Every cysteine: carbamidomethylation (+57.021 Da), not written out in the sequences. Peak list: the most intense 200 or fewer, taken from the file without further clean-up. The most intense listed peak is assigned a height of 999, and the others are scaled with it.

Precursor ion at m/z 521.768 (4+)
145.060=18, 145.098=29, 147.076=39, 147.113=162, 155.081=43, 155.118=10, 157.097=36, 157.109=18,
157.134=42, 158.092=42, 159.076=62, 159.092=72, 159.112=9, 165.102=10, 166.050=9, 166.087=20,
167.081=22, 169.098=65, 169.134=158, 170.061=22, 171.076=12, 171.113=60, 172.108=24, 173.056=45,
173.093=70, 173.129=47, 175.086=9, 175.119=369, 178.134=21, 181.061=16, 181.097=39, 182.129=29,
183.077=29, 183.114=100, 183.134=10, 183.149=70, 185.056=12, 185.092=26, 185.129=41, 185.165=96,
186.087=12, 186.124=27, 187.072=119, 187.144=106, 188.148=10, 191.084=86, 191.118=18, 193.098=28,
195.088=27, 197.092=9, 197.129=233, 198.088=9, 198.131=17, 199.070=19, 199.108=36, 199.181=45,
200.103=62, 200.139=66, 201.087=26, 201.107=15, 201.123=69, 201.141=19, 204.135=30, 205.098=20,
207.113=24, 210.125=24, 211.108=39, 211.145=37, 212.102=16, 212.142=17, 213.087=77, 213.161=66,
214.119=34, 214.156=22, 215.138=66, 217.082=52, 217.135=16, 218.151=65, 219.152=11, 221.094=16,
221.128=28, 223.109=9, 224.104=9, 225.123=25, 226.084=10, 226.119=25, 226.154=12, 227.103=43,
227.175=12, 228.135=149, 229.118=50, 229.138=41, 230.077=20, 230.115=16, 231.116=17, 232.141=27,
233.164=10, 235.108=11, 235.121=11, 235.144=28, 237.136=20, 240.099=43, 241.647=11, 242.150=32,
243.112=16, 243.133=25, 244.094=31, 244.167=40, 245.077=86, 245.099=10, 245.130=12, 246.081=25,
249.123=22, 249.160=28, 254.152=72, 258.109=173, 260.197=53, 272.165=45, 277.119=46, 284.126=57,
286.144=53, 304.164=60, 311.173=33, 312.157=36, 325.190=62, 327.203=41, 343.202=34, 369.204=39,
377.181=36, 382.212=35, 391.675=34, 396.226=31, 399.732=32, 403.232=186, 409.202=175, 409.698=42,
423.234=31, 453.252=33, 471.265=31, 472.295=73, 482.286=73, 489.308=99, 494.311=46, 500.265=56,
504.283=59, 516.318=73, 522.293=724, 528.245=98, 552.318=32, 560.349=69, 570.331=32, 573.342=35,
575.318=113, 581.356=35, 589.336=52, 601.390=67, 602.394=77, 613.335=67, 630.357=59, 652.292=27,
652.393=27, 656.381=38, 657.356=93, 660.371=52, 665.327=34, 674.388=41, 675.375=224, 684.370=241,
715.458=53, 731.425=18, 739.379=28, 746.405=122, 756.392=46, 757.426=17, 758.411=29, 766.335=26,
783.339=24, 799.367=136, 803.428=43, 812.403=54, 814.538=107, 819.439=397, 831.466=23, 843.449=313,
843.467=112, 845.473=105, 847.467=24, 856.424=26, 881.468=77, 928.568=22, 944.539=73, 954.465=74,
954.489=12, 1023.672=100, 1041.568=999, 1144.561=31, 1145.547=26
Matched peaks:
y1 +K: 147.113
y2 +A: 218.151
y5 +GTL: 489.308
y6 +A: 560.349
y7 +D: 675.375
y8 +A: 746.405
y9 +P: 843.449
y12 +GDE: 1144.561
b3 +AAA: 214.119
b6 +SLG: 471.265
b7 +V: 570.331
b9 +AD: 756.392
y2-H2O: 200.139
y2-NH3: 201.123
y6-NH3 2+: 272.165
y7-H2O: 657.356
y10-H2O: 954.489
b5-H2O: 396.226
b6-H2O: 453.252
b7-H2O: 552.318
a3: 186.124
y2 isotope: 219.152
ID: AAASLGVADALGDEPADAGTLAK 90%
Mods: none; Elemental formula: C88H146N24O34; Calculated mass: 2083.0433 Da; Explained intensity: 14%; Backbone bonds with an ion: 12 of 22; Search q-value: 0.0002; Protein: Multifunctional cyclase-dehydratase-3-O-methyl transferase TcmN (tcmN1, A0ABY3YTA2); Protein's organism: Streptomyces rimosus; Observed mass: 2083.043 Da; Residues whose order the peaks leave open: S4-G6, A8-D9, A10-L11, G12-E14, G19-L21

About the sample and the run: The sample was obtained from Streptomyces rimosus subsp. rimosus. The sample was digested using trypsin. What were the spectra measured on? Q Exactive HF. Fragments with a clear isotope pattern were recalculated as singly charged ions.